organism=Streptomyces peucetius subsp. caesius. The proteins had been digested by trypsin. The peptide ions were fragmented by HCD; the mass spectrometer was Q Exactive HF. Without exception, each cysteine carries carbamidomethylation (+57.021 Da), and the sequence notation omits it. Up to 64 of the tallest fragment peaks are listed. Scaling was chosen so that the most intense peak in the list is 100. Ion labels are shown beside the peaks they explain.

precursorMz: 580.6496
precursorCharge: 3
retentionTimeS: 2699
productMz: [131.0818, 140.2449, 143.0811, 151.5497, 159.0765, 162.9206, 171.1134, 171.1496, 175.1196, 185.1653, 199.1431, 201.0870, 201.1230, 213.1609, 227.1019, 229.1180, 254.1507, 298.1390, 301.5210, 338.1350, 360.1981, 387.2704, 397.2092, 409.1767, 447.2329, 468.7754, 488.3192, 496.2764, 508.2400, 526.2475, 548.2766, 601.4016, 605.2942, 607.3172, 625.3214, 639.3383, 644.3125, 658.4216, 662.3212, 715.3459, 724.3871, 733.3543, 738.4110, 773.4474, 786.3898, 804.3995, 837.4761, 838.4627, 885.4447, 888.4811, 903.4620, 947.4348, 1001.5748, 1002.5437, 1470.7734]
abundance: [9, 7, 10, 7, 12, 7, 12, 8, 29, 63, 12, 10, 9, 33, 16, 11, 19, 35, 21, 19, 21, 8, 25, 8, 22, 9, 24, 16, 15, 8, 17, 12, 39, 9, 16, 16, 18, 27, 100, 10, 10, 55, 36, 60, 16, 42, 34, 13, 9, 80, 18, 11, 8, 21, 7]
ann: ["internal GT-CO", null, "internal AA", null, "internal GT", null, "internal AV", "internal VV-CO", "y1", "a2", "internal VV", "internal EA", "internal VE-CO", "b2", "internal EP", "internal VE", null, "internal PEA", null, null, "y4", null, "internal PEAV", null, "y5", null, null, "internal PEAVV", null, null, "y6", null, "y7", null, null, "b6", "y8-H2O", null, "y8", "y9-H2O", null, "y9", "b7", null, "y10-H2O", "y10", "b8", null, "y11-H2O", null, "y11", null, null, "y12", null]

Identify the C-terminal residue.
R (arginine).

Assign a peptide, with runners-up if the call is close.
LVEPEAVVVAAGGTSGAGR
Estimated probability: 99%
Next best: none